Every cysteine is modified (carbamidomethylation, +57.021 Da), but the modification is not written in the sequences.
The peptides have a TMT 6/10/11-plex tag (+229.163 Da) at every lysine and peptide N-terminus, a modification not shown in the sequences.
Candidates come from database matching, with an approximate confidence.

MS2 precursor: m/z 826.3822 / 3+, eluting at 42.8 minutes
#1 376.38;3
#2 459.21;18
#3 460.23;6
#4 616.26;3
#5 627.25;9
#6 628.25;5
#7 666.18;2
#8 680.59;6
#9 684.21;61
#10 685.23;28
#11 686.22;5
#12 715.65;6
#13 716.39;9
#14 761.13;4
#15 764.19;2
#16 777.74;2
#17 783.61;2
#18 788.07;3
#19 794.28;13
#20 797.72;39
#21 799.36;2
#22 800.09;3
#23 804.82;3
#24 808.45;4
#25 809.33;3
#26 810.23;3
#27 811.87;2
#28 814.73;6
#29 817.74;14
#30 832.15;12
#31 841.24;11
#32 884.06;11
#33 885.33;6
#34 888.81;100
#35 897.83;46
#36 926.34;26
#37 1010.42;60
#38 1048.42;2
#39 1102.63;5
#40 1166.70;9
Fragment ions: 459.21 y4, 627.25 y6, 684.21 y7, 680.59 b10++, 715.65 b11++, 797.72 b12++, 841.24 b13++, 897.83 b14++, 926.34 b15++, 1010.42 b17++, 885.33 a6, 888.81 b14-H2O++ or b14-NH3++, 460.23 y4 iso1, 628.25 y6 iso1, 685.23 y7 iso1
Possible sequences:
- NSMHVDMADEAYSIGPAPSQQ (confidence 90%)
Mods: only the fixed ones
Theoretical neutral mass: 2476.1202 Da
Matched intensity: 77%
Bond coverage: 7 of 20
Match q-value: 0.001
Source protein: Methylcrotonoyl-CoA carboxylase subunit alpha, mitochondrial (MCCC1, Q96RQ3)
Residues: 85-105
Protein's organism: Homo sapiens
Observed mass: 2476.125 Da
Stretches of unproven order: N1-E10, P16-A17, P18-Q21

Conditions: Sampled organism(s): Homo sapiens. Sample details: material: cells (streptavidin-enriched proximity-labeled proteins); genotype: doxycycline-inducible AT1R-APEX overexpression; extract: biotin-streptavidin enrichment; method: TMT multiplexed labeling, Orbitrap. Digestion enzyme: trypsin. Fragmentation technique: CID. The fragment scans are low resolution (about ±0.5 m/z).